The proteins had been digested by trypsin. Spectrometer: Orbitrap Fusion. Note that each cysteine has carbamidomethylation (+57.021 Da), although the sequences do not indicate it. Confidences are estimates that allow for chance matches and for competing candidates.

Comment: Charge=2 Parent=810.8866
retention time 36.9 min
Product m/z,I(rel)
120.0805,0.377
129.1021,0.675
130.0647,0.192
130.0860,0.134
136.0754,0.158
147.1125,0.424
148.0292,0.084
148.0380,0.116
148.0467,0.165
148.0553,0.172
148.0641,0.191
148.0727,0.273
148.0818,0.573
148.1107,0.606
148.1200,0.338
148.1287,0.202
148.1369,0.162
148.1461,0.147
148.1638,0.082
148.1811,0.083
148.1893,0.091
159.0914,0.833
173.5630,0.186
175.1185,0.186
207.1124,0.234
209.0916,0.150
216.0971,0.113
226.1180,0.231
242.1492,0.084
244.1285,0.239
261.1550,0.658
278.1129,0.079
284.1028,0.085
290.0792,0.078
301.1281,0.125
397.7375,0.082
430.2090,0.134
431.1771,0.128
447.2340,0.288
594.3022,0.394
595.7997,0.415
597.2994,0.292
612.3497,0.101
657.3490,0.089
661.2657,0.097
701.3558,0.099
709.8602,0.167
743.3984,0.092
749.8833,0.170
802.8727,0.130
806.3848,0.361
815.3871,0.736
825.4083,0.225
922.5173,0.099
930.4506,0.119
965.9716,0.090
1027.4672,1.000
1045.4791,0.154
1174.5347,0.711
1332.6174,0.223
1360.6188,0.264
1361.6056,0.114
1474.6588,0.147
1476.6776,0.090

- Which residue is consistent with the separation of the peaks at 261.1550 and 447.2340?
  Measured gap 186.0790 versus residue mass 186.0793: a match to tryptophan (W).

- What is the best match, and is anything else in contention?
  SDIDIRDPDFWNK
Confidence: firm, 99%
Could also be: n/a

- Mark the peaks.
  1027.4672 b9, 159.0914 imm(W), 815.3871 b7, 1174.5347 b10, 129.1021 y1-H2O, 261.1550 y2, 147.1125 y1, 595.7997 y9++, 594.3022 y4, 120.0805 imm(F), 806.3848 y6, 447.2340 y3, 1360.6188 b11, 244.1285 y2-NH3, 1332.6174 a11, 709.8602 y11++, 1474.6588 b12, 130.0860 y1-NH3, 430.2090 y3-NH3, 431.1771 b4, 301.1281 internal WN

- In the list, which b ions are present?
  b4, b7, b9, b10, b11 and b12.

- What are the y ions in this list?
  y1, y2, y3, y4, y6, y9 and y11.